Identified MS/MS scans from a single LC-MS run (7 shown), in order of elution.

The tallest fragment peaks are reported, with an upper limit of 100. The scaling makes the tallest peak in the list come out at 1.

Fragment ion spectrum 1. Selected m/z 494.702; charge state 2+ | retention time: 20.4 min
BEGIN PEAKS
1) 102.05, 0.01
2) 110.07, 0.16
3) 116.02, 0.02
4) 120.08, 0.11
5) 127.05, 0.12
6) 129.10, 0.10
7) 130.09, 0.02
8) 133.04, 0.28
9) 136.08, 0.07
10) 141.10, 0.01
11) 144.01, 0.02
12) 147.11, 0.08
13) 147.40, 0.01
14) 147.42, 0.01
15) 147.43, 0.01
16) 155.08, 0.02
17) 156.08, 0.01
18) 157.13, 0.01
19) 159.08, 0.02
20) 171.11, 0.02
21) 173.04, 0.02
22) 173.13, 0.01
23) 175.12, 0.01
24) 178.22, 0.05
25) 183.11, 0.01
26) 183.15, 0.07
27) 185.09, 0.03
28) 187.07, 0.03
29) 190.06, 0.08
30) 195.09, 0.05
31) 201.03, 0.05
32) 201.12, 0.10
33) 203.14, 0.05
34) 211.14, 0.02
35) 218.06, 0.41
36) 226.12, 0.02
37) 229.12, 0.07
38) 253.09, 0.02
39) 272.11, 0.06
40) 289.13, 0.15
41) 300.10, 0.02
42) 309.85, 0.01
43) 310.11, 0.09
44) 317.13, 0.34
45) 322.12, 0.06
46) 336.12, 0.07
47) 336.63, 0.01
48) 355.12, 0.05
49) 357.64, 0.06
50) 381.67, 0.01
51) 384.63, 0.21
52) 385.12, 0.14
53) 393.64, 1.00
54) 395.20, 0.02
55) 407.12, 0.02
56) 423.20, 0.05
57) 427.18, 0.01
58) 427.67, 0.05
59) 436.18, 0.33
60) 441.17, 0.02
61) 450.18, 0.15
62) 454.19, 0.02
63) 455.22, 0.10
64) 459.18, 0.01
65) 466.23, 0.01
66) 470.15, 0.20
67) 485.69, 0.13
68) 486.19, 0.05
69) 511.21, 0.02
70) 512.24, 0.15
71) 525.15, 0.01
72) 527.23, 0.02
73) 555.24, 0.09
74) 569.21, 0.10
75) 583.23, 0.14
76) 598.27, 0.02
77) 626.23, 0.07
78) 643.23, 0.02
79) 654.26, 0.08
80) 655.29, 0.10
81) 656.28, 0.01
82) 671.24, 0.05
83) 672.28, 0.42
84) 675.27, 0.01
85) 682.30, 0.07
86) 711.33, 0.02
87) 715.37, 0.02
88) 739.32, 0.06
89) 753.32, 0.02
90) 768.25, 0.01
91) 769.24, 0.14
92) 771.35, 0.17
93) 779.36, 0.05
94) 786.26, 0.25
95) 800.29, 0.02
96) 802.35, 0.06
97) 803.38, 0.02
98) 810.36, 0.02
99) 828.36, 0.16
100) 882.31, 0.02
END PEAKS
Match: C[+57.0215]GVC[+57.0215]GHDLA
ID confidence: 99%
Modifications: carbamidomethylation on C1 and carbamidomethylation on C4
Explained intensity: 64%
Fragment ions: 110.07: Imm-H, 133.04: a1+, 190.06: a2+, 195.09: int. GH, 201.12: int. DL-CO, 203.14: y2+, 218.06: b2+, 229.12: int. DL, 253.09: int. HD, 289.13: a3+, 310.11: int. GHD, 317.13: b3+, 336.12: b6++, 355.12: int. C[+57.0215]GH, 384.63: b7-H2O++, 393.64: b7++, 423.20: int. GHDL, 441.17: b8-H2O++, 450.18: b8++, 454.19: int. VC[+57.0215]GH, 455.22: y4+, 470.15: int. C[+57.0215]GHD, 485.69: prec-H2O++, 486.19: prec-NH3++, 512.24: y5+, 643.23: a6+, 654.26: y6-H2O+, 671.24: b6+, 672.28: y6+, 768.25: b7-H2O+, 771.35: y7+, 786.26: b7+, 810.36: y8-H2O+, 828.36: y8+

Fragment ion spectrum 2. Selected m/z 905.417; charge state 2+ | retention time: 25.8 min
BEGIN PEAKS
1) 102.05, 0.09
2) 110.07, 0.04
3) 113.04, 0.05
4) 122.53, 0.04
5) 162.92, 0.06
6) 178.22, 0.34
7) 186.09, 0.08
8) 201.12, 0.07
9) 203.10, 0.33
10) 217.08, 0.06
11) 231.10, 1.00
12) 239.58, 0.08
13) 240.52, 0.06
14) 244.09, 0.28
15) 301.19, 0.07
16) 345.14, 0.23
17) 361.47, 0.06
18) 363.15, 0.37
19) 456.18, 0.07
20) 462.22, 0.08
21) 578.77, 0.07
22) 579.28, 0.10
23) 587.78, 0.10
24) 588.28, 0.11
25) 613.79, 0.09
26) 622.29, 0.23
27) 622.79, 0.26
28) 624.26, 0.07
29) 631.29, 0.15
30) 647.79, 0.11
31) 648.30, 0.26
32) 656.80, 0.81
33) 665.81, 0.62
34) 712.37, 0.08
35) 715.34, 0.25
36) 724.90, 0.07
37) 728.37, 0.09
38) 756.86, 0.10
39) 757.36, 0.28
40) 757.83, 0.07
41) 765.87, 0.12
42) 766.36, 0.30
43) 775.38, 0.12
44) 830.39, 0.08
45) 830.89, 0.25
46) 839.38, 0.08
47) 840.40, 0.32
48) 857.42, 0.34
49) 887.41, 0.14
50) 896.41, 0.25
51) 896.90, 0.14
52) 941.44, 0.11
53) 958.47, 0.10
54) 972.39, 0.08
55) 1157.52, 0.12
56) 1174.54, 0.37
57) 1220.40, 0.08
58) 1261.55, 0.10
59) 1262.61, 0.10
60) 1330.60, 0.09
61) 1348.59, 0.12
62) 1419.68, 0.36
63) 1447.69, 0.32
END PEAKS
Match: QGIC[+57.0215]RLETSESSVTEGG
ID confidence: 99%
Modifications: carbamidomethylation on C4
Explained intensity: 71%
Fragment ions: 102.05: Imm-E, 186.09: b2+, 201.12: int. VT, 203.10: int. ET-CO, 217.08: int. SE, 231.10: int. ET, 244.09: y3-H2O+, 345.14: y4-H2O+, 363.15: y4+, 462.22: y5+, 578.77: b10-H2O++, 579.28: b10-NH3++, 587.78: b10++, 588.28: b10++ isotope, 622.29: b11-H2O++, 622.79: b11-NH3++, 631.29: b11++, 665.81: b12-H2O++, 715.34: b13-H2O++, 728.37: b6+, 765.87: b14-H2O++, 766.36: b14-NH3++, 830.39: b15-H2O++, 830.89: b15-NH3++, 839.38: b15++, 840.40: b7-NH3+, 857.42: b7+, 896.41: prec-H2O++, 896.90: prec-NH3++, 941.44: b8-NH3+, 958.47: b8+, 1157.52: b10-NH3+, 1174.54: b10+, 1261.55: b11+, 1330.60: b12-H2O+, 1348.59: b12+, 1419.68: a13+, 1447.69: b13+

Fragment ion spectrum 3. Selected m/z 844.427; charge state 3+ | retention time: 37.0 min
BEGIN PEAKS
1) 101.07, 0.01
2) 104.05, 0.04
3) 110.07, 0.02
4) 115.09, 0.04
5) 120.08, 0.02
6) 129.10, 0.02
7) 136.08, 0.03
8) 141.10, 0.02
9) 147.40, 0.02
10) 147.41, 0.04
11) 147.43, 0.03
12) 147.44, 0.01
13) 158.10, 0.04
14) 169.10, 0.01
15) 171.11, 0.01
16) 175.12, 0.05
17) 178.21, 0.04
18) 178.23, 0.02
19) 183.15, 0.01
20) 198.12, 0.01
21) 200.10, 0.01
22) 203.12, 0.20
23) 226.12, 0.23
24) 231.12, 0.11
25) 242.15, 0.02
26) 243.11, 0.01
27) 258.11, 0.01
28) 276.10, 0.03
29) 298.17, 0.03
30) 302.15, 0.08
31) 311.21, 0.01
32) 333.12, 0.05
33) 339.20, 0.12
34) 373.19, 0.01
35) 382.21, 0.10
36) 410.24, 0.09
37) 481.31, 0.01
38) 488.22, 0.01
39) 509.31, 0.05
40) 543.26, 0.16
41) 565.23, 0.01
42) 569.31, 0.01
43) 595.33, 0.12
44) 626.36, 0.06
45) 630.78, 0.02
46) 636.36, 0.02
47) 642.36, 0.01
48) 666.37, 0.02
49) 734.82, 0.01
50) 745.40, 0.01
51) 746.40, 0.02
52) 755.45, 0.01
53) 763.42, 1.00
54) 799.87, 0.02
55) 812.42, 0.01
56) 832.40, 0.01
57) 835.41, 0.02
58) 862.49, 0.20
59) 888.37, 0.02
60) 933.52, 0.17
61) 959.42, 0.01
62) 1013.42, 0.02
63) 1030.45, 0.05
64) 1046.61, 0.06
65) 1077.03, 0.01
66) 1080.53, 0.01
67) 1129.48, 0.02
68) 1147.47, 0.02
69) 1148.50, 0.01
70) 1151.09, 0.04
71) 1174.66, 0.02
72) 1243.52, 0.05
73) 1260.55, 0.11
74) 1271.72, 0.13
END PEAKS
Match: MVAADNQDTSNLPQLAVPAPRVSH
ID confidence: 99%
Modifications: none
Explained intensity: 76%
Fragment ions: 101.07: Imm-Q, 104.05: Imm-M, 110.07: Imm-H, 141.10: int. PA-CO, 169.10: int. PA, 171.11: int. VA, 198.12: int. PQ-CO, 203.12: a2+, 226.12: int. PQ, 231.12: b2+, 242.15: int. QL, 243.11: y2+, 258.11: int. AAD, 298.17: y5++, 302.15: b3+, 339.20: int. LPQ, 373.19: b4+, 382.21: y7++, 410.24: int. PQLA, 509.31: int. PQLAV, 595.33: y5+, 636.36: y12++, 666.37: y6+, 745.40: y7-H2O+, 746.40: y7-NH3+, 763.42: y7+, 862.49: y8+, 933.52: y9+, 1046.61: y10+, 1147.47: b11+, 1151.09: y22++, 1174.66: y11+, 1243.52: b12-NH3+, 1260.55: b12+, 1271.72: y12+

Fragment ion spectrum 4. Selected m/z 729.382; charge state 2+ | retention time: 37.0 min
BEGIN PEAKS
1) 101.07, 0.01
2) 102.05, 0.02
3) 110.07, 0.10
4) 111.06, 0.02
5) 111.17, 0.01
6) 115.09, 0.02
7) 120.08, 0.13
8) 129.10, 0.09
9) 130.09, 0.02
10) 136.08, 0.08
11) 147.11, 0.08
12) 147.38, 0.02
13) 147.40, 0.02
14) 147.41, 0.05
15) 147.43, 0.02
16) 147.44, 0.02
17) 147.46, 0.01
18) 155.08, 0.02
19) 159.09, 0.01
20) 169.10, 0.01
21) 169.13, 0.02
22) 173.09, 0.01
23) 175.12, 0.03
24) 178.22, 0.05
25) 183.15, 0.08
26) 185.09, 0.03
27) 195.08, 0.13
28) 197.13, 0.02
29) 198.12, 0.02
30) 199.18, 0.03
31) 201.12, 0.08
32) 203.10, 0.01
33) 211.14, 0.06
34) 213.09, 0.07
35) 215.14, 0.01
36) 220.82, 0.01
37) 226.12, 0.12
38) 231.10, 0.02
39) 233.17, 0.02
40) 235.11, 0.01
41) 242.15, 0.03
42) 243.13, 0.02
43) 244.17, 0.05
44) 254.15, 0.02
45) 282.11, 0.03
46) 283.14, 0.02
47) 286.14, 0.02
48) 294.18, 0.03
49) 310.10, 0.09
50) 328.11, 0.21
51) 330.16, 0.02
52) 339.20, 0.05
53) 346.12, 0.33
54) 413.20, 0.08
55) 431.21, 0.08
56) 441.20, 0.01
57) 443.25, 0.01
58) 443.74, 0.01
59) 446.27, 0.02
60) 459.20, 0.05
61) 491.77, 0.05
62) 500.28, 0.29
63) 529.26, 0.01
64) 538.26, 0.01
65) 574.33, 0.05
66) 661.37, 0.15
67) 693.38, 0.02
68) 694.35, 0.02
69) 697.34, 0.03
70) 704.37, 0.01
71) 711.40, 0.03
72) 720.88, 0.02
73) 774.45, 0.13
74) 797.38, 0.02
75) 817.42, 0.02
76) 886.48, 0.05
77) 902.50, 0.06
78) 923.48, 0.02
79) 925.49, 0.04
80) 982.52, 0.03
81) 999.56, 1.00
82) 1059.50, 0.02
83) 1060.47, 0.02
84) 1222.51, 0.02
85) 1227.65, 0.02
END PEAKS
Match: ETDIPQLSQASRL
ID confidence: 99%
Modifications: none
Explained intensity: 64%
Fragment ions: 101.07: Imm-Q, 102.05: a1+, 183.15: int. IP-CO, 198.12: int. PQ-CO, 201.12: int. LS, 203.10: a2+, 211.14: int. IP, 213.09: b2-H2O+, 226.12: int. PQ, 231.10: b2+, 242.15: int. QL, 328.11: b3-H2O+, 330.16: int. TDI, 339.20: int. IPQ, 346.12: b3+, 431.21: a4+, 441.20: b4-H2O+, 446.27: y4+, 459.20: b4+, 491.77: y9-NH3++, 500.28: y9++, 538.26: b5-H2O+, 574.33: y5+, 661.37: y6+, 720.88: prec-NH3++, 774.45: y7+, 902.50: y8+, 982.52: y9-NH3+, 999.56: y9+, 1227.65: y11+

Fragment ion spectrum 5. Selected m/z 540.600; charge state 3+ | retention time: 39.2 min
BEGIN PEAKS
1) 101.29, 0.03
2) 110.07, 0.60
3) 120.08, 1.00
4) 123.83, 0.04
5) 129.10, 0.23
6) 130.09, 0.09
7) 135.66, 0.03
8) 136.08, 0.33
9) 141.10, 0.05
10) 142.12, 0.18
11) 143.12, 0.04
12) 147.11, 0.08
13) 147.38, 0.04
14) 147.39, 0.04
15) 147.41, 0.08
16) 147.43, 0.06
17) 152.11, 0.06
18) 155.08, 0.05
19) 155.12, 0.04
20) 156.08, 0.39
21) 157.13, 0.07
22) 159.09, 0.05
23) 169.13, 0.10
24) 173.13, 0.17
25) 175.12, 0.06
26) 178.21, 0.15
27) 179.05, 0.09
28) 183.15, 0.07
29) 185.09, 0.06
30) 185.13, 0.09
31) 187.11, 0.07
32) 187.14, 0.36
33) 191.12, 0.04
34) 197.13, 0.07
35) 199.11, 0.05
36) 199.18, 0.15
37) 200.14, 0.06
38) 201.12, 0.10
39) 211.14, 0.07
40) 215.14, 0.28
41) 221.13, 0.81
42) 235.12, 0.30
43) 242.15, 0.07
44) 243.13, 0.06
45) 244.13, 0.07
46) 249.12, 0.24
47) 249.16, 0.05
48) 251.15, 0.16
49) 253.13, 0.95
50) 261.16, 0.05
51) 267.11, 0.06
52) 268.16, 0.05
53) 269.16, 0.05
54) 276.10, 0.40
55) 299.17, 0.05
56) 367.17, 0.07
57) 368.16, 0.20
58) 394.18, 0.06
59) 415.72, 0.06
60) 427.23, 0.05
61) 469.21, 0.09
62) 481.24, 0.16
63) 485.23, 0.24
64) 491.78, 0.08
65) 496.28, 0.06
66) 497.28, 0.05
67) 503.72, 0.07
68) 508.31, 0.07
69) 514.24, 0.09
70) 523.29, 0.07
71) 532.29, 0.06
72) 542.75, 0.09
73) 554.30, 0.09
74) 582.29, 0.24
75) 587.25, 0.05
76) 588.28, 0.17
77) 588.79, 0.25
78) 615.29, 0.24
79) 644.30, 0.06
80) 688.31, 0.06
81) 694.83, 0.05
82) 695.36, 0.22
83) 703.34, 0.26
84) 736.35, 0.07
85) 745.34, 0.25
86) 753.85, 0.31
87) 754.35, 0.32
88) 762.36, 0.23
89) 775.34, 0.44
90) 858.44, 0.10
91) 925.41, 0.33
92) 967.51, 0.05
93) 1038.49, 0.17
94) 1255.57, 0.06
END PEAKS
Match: LTTEHLYFTFNPH
ID confidence: 99%
Modifications: none
Explained intensity: 63%
Fragment ions: 110.07: Imm-H, 120.08: Imm-F, 136.08: Imm-Y, 156.08: y1+, 187.14: a2+, 197.13: b2-H2O+, 215.14: b2+, 221.13: int. FT-CO, 235.12: y2-H2O+, 249.12: int. FT, 251.15: int. HL, 253.13: y2+, 267.11: int. EH, 367.17: y3+, 368.16: int. TEH, 427.23: b4-H2O+, 469.21: int. TTEH, 481.24: int. TEHL, 514.24: y4+, 554.30: a5+, 582.29: b5+, 588.28: y9++, 615.29: y5+, 644.30: y10-NH3++, 694.83: y11-NH3++, 695.36: b6+, 703.34: y11++, 745.34: y6-NH3+, 753.85: y12++, 754.35: y12++ isotope, 762.36: y6+, 858.44: b7+, 925.41: y7+, 1038.49: y8+

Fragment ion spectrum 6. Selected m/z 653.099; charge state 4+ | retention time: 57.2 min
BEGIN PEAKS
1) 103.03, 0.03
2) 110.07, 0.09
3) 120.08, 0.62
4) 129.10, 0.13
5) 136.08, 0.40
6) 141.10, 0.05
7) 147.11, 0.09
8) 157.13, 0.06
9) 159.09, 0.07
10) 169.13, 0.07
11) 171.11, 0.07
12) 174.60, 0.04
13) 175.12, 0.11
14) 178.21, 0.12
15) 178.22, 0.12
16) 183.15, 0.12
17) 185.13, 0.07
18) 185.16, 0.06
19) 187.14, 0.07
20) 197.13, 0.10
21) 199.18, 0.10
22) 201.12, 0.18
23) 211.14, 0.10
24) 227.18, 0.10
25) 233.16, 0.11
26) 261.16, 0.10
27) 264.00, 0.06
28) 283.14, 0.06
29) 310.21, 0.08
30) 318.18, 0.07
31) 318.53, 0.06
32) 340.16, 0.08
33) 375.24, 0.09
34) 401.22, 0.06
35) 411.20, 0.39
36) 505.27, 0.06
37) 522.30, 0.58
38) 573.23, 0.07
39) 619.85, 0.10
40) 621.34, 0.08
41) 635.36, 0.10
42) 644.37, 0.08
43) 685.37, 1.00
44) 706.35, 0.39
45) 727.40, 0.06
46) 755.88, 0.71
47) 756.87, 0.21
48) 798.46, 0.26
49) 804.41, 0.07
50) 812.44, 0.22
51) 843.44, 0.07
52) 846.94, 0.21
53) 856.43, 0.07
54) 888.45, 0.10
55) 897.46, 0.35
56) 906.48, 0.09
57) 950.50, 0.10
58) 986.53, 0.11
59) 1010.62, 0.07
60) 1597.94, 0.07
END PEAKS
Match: THAPPGDTLVHLGDVLSTLYFISR
ID confidence: 90%
Modifications: none
Explained intensity: 61%
Fragment ions: 110.07: Imm-H, 120.08: Imm-F, 136.08: Imm-Y, 171.11: int. LG, 175.12: y1+, 201.12: int. LS, 233.16: int. FI-CO, 261.16: int. FI, 375.24: y3+, 505.27: y4-NH3+, 522.30: y4+, 685.37: y5+, 706.35: b14++, 755.88: b15++, 798.46: y6+, 812.44: b16++, 846.94: b17-H2O++, 897.46: b18-H2O++, 906.48: b18++, 986.53: y8+

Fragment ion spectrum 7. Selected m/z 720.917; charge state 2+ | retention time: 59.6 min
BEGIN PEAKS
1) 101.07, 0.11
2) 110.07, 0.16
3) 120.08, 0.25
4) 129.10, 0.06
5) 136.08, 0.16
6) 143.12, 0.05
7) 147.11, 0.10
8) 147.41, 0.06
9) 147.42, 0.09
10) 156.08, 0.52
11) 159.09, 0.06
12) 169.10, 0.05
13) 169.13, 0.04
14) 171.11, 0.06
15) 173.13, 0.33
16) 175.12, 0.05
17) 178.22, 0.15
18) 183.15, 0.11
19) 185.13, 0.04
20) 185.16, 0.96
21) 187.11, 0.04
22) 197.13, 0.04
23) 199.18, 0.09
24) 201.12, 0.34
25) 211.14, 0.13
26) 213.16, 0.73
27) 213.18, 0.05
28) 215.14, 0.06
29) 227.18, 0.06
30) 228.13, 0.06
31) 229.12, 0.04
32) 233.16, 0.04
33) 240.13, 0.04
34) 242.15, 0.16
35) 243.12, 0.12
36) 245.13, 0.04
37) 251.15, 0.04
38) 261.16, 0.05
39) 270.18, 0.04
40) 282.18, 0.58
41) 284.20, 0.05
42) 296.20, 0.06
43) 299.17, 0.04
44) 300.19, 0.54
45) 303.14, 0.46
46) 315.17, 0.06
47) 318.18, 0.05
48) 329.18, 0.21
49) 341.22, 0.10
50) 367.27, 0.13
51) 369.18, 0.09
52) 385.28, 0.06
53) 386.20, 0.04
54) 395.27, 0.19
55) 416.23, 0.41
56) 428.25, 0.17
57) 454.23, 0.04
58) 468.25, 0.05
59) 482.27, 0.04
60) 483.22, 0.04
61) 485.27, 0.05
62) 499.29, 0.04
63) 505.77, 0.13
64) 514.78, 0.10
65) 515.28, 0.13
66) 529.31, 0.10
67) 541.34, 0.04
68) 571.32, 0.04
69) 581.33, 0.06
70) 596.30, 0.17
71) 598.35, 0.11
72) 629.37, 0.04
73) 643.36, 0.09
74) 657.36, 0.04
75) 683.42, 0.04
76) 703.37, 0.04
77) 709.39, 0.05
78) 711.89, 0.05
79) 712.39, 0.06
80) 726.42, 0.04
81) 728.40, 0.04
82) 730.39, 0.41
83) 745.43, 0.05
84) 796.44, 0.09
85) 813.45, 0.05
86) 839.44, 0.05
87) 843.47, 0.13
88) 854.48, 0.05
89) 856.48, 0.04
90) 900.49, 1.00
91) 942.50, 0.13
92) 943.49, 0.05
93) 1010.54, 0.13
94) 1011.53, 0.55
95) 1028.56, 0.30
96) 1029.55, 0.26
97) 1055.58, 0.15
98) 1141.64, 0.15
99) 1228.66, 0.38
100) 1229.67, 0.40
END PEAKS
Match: VLSLQGLSNILFH
ID confidence: 99%
Modifications: none
Explained intensity: 76%
Fragment ions: 101.07: Imm-Q, 110.07: Imm-H, 120.08: Imm-F, 143.12: int. GL-CO, 156.08: y1+, 171.11: int. GL, 173.13: int. LS-CO, 185.16: a2+, 199.18: int. IL-CO, 201.12: int. LS, 213.16: b2+, 227.18: int. IL, 228.13: int. NI, 233.16: int. LF-CO, 242.15: int. LQ, 261.16: int. LF, 282.18: b3-H2O+, 299.17: int. LQG, 300.19: b3+, 303.14: y2+, 315.17: int. LSN, 329.18: int. SLQ, 341.22: int. NIL, 386.20: int. SLQG, 395.27: b4-H2O+, 416.23: y3+, 428.25: int. LSNI, 505.77: y9-H2O++, 514.78: y9++, 529.31: y4+, 541.34: b5+, 571.32: y10++, 581.33: b6-NH3+, 598.35: b6+, 643.36: y5+, 712.39: prec-NH3++, 730.39: y6+, 843.47: y7+, 900.49: y8+, 1010.54: y9-H2O+, 1011.53: y9-NH3+, 1028.56: y9+, 1029.55: y9+ isotope, 1141.64: y10+, 1228.66: y11+, 1229.67: y11+ isotope

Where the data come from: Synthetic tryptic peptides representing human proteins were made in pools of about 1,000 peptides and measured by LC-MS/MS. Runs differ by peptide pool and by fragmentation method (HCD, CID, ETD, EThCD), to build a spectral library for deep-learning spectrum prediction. The sample: run type: standard; material: synthetic tryptic peptide pool. The instrument was Orbitrap Fusion ETD, and the fragmentation method was HCD. The peptides are synthetic standards.